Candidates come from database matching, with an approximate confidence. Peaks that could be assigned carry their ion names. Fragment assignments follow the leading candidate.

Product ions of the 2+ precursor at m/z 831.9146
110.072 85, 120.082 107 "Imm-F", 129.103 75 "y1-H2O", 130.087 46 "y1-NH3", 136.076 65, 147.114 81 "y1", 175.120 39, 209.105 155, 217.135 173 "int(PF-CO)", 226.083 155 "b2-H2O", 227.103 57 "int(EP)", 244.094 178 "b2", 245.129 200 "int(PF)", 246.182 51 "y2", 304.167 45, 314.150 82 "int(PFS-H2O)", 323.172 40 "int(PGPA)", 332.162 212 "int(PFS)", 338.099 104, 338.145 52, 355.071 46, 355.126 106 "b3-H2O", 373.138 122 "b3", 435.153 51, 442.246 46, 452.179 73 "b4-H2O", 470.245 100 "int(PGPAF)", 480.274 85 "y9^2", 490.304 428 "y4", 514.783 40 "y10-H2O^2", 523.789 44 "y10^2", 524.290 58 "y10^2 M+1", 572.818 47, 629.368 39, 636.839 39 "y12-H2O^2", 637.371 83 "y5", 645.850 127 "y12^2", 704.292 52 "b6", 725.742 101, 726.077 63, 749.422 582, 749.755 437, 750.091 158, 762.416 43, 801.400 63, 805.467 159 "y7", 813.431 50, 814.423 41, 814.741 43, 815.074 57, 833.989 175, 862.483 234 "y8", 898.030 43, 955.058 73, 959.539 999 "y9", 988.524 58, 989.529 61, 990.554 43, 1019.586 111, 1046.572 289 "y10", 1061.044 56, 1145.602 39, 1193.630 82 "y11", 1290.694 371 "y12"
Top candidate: ENEPFSPGPAFPFVK 0.99
PTMs: none
Formula: C80H111N17O22
Monoisotopic mass: 1661.8090 Da
Cleavages seen: 11 of 14
Taxon: Homo sapiens
Measured neutral mass: 1661.815 Da
Order not shown by the fragments: E1-N2, P9-A10, P12-F13

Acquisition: The sample under study is from Homo sapiens. Fragmentation: HCD.